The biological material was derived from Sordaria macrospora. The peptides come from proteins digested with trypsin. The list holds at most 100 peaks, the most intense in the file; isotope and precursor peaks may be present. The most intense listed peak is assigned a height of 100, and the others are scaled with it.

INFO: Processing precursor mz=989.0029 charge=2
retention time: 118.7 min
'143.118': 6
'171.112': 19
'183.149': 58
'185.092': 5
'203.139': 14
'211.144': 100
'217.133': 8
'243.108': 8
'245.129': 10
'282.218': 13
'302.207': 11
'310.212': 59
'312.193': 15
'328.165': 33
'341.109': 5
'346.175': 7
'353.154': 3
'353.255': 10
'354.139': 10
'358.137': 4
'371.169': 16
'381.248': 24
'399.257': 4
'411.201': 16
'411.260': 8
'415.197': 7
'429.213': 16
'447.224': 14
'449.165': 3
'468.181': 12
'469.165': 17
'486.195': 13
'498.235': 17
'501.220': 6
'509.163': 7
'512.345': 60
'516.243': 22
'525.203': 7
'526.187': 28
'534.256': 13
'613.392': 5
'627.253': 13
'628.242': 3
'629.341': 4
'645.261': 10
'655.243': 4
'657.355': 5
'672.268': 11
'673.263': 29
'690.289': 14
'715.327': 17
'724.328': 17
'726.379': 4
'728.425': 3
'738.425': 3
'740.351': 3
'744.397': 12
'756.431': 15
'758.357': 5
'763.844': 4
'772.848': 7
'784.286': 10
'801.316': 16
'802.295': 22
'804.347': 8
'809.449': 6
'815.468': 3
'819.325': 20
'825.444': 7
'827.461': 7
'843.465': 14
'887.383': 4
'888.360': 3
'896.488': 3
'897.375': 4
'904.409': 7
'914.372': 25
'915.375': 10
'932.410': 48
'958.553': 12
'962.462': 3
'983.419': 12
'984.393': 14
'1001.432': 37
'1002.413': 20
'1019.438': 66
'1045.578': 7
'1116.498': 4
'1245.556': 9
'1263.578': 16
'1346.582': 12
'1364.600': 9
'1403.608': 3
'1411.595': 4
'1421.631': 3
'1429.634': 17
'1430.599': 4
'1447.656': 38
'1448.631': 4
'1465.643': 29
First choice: QGGQDGFEISPFTTPLVAL - confident, 99%
Modified residues: none
Chemical formula: C90H137N21O29
Intensity explained: 70%
Protein's organism: Sordaria macrospora
Termini: one end was not made by the enzyme
Order not fixed by the main ion series: Q1-G3, G6-F7, P15-L16, A18-L19
What each peak is:
143.118 int(VA-CO)
171.112 int(VA)
183.149 int(PL-CO)
185.092 int(SP)
203.139 y2
211.144 int(PL)
217.133 int(PF-CO)
243.108 b3
245.129 int(PF)
302.207 y3
310.212 int(PLV)
312.193 int(TPL)
328.165 int(PFT-H2O)
346.175 int(PFT)
353.154 b4-H2O
354.139 b4-NH3
358.137 int(GGQD)
371.169 b4
381.248 int(PLVA)
411.260 int(TPLV)
447.224 int(GFEI)
449.165 int(DGFE)
468.181 b5-H2O
469.165 b5-NH3
486.195 b5
512.345 y5
525.203 b6-H2O
526.187 b6-NH3
613.392 y6
672.268 b7-H2O
673.263 b7-NH3
690.289 b7
801.316 b8-H2O
802.295 b8-NH3
819.325 b8
904.409 a9
932.410 b9
958.553 y9
1001.432 b10-H2O
1002.413 b10-NH3
1019.438 b10
1045.578 y10
1116.498 b11
1245.556 b12-H2O
1263.578 b12
1346.582 b13-H2O
1364.600 b13
1447.656 b14-H2O
1448.631 b14-NH3
1465.643 b14